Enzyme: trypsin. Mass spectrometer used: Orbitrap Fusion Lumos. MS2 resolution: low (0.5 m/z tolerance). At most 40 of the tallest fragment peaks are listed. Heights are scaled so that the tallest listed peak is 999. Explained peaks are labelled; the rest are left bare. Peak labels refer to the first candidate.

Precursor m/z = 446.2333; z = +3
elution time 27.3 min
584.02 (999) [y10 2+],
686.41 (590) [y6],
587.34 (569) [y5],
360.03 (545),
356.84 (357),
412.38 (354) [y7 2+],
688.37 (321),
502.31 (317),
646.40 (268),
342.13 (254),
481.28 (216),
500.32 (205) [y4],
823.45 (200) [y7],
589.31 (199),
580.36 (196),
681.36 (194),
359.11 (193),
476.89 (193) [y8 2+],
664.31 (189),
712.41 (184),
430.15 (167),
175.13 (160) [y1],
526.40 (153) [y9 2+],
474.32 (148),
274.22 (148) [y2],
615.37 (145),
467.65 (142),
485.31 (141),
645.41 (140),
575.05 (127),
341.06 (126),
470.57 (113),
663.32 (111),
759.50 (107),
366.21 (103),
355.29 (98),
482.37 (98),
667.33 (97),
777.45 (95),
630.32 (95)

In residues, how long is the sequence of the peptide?
The peptide has 12 residues.

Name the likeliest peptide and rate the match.
GLDVEHVSPEVR
Chance of being right: 99%
Lower-ranked matches: none in contention

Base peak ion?
m/z 584.02 represents y10 2+, namely the last 10 residues (DVEHVSPEVR), charge 2+.

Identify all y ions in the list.
y1, y2, y4, y5, y6, y7, y8, y9 and y10.

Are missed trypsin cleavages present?
None.